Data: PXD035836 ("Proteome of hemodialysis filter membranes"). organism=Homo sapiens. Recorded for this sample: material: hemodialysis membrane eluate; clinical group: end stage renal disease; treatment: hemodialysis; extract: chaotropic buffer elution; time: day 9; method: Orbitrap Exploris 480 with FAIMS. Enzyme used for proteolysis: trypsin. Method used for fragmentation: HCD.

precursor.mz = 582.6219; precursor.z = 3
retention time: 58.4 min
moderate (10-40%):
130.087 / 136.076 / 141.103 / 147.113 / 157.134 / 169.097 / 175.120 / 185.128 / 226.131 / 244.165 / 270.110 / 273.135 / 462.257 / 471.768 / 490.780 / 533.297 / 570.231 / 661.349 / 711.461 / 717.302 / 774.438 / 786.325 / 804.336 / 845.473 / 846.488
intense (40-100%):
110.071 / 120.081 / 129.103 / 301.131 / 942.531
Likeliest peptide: HYPGDFSPALQASLDK
Chance of being right: 0.99
Runners-up: none in contention
Modified residues: none | Chemical formula: C79H116N20O25 | Calculated monoisotopic mass: 1744.8420 Da | Precursor error: +1.0 ppm | Backbone bonds with an ion: 10 of 15 | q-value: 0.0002 | Taxon: Homo sapiens | Observed mass: 1744.844 Da | Residues the ladder does not order: H1-Y2, P3-D5, S13-D15
Fragment matches:
F immonium 120.081
y1-H2O+ 129.103
H immonium 110.071
y9+ 942.531
b2+ 301.131
b5+ 570.231
internal-AL-CO 157.134
y1+ 147.113
y8+ 845.473
y7+ 774.438
b6+ 717.302
b7+ 804.336
Y immonium 136.076
a2+ 273.135
internal-PA 169.097
internal-PGD 270.110
y5+ 533.297
y1-NH3+ 130.087
y6+ 661.349
b7-H2O+ 786.325
y9++ 471.768
y4+ 462.257
internal-PA-CO 141.103
internal-AL 185.128